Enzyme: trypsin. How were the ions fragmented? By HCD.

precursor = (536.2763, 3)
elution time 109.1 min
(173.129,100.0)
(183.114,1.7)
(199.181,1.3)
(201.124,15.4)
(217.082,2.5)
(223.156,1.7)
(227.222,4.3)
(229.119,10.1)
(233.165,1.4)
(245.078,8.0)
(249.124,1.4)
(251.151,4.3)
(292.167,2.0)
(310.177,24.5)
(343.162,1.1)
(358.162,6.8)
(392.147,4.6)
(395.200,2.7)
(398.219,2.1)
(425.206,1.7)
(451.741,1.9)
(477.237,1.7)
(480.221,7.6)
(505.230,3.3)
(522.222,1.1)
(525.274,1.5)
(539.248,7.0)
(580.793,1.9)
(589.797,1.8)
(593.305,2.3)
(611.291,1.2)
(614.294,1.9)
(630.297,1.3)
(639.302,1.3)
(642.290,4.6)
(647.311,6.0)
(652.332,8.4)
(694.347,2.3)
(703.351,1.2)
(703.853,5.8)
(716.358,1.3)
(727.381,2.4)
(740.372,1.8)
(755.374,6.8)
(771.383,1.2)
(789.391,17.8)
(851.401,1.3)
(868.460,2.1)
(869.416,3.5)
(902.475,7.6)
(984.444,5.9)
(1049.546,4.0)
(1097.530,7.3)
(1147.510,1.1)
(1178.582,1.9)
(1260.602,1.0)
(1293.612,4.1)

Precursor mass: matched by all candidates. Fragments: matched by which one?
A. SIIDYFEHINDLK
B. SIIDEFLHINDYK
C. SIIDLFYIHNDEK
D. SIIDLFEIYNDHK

SIIDEFLHINDYK, labeled B.

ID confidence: 99%
Assignments: 310.177 = y2; 425.206 = y3; 539.248 = y4; 652.332 = y5; 789.391 = y6; 395.200 = y6++; 902.475 = y7; 451.741 = y7++; 1049.546 = y8; 525.274 = y8++; 1178.582 = y9; 589.797 = y9++; 1293.612 = y10; 647.311 = y10++; 703.853 = y11++; 201.124 = b2; 292.167 = y2-H2O; 522.222 = y4-NH3; 771.383 = y6-H2O; 580.793 = y9-H2O++; 183.114 = b2-H2O; 173.129 = a2; 217.082 = int DE-CO; 223.156 = int LH-CO; 229.119 = int ID; 245.078 = int DE; 251.151 = int LH; 343.162 = int IND; 358.162 = int IDE; 392.147 = int DEF; 398.219 = int FLH; 480.221 = int HIND; 505.230 = int IDEF